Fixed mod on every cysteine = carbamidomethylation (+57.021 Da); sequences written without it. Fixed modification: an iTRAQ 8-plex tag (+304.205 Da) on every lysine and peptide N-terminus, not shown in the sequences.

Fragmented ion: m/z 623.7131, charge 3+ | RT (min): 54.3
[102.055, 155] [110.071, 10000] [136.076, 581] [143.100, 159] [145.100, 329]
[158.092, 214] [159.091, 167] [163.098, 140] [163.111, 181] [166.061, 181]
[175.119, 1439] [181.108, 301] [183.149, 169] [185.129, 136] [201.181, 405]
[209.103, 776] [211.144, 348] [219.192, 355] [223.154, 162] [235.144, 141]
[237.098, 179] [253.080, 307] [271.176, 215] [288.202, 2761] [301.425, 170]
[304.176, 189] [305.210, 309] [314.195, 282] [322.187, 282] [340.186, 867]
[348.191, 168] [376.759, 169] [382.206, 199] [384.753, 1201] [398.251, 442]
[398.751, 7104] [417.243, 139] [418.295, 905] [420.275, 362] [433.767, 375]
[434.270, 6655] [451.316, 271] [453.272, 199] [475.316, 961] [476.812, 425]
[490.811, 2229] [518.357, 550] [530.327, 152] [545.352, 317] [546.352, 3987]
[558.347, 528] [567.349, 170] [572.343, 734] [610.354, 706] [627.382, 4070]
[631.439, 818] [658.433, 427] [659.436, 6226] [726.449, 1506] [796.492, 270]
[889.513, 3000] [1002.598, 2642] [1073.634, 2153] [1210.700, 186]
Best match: LGALHALYVPLEIR
Est. probability: 99%
Modifications: only the fixed ones; Error: -0.8 ppm; Share of listed intensity explained: 89%; Taxon: Penaeus vannamei; Peptide ends: one end was not made by the enzyme
Ions assigned: E immonium (102.055) | H immonium (110.071) | Y immonium (136.076) | y(1)-NH3 (158.092) | y(1) (175.119) | int HA-CO (181.108) | int PL-CO (183.149) | int AL (185.129) | int HA (209.103) | int PL (211.144) | y(2)-NH3 (271.176) | y(2) (288.202) | intact tag (305.210) | y(5) 2+ (314.195) | int ALH (322.187) | int PLE (340.186) | int ALY (348.191) | b(5) 2+ (398.751) | y(3) (417.243) | b(1) (418.295) | b(6) 2+ (434.270) | int PLEI (453.272) | b(2) (475.316) | b(7) 2+ (490.811) | a(3) (518.357) | y(4) (530.327) | b(3) (546.352) | b(8) 2+ (572.343) | y(5)-NH3 (610.354) | y(5) (627.382) | a(4) (631.439) | b(4) (659.436) | y(6) (726.449) | b(5) (796.492) | y(7) (889.513) | y(8) (1002.598) | y(9) (1073.634) | y(10) (1210.700)

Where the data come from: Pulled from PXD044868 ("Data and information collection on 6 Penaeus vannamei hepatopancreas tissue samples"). Sample from Penaeus vannamei. The sample: material: hepatopancreas; treatment: white spot syndrome virus infection; time: 12 h post infection. Protein cleavage by trypsin. Recorded on Q Exactive HF.